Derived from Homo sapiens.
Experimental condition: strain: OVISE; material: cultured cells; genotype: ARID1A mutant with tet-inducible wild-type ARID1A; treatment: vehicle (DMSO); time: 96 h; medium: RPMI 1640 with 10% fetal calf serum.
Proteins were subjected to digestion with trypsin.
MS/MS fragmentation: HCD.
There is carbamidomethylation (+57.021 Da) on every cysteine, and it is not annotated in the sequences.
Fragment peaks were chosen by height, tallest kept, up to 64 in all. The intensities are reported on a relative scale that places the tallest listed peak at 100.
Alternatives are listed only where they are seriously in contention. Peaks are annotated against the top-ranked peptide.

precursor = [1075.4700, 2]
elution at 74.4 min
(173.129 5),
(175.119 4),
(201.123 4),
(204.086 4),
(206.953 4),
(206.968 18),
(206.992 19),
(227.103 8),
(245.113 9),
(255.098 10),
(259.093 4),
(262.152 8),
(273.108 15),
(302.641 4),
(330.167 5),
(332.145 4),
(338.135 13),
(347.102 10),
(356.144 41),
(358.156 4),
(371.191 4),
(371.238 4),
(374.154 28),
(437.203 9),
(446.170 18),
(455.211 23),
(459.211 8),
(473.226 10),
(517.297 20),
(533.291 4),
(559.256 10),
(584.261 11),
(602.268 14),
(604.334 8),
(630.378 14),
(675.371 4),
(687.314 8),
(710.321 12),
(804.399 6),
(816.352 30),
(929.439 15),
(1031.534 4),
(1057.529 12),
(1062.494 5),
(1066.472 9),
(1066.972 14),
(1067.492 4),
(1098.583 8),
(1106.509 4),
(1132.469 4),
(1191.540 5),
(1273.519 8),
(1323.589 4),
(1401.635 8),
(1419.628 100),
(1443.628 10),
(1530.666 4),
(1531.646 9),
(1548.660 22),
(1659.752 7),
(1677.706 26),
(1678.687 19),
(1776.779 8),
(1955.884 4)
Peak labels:
173.129	internal TV-CO
201.123	internal TV
227.103	internal EP
245.113	a2
255.098	b2-H2O
259.093	internal EE
273.108	b2
330.167	internal ETV
356.144	b3-H2O
374.154	b3
455.211	b4-H2O
459.211	internal ETVE
473.226	b4
533.291	y4
584.261	b5-H2O
602.268	b5
604.334	y5
675.371	y6
710.321	y12^2+
804.399	y7
1062.494	y9
1066.472	p-H2O^2+
1066.972	p-NH3^2+
1191.540	y10
1401.635	y12-H2O
1419.628	y12
1530.666	y13-H2O
1531.646	y13-NH3
1548.660	y13
1677.706	y14
1776.779	y15
Candidate: [+42.0106]-TETVEEPMEEEEAAKEEK
Conf.: very high
Elemental formula: C88H140N20O40S
Precursor mass error: -0.1 ppm
Neutral mass: 2148.925 Da
Stretches of unproven order: T1-E2, P7-M8, K15-K18